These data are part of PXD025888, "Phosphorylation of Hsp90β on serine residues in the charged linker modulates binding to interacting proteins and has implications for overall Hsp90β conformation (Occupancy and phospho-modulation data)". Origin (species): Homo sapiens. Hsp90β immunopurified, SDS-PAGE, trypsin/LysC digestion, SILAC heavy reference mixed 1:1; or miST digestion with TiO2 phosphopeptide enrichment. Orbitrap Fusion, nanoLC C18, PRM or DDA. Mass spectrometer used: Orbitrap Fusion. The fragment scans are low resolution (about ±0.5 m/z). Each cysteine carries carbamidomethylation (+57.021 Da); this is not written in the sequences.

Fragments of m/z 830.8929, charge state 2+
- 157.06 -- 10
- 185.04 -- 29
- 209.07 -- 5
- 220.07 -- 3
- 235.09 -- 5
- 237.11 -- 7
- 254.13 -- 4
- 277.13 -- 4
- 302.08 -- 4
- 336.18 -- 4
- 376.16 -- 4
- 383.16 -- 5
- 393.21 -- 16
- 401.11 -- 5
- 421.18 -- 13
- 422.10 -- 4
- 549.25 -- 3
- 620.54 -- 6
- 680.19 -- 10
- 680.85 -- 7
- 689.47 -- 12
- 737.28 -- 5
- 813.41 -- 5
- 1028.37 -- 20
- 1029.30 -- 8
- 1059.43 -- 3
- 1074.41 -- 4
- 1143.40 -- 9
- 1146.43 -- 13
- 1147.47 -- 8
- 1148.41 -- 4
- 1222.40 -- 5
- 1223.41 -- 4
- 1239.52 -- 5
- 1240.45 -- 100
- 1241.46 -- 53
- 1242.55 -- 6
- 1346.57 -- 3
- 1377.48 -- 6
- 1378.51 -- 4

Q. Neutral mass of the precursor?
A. From (m/z − 1.00728) × 2 we get 1659.771 Da.

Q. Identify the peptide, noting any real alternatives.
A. IAVHPDYQGMGYGSR(+10) (firm, 99%)

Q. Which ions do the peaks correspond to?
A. 157.06 = a2 | 185.04 = y1 or b2 | 254.13 = y2-H2O | 393.21 = a4 | 421.18 = b4 | 422.10 = b4+i | 549.25 = y5 | 680.19 = y6 | 689.47 = y12(2+) | 737.28 = y7 | 1028.37 = y9 | 1029.30 = y9+i | 1143.40 = y10 | 1222.40 = y11-H2O | 1240.45 = y11 | 1241.46 = y11+i | 1377.48 = y12 | 1378.51 = y12+i

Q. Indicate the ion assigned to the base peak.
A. m/z 1240.45 is labelled y11, which refers to the last 11 residues (PDYQGMGYGSR), charge 1+.

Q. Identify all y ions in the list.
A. y5, y6, y7, y9, y10, y11 and y12.

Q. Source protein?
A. RNA cytidine acetyltransferase (NAT10, Q9H0A0), residues 629 to 643.

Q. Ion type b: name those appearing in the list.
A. b4.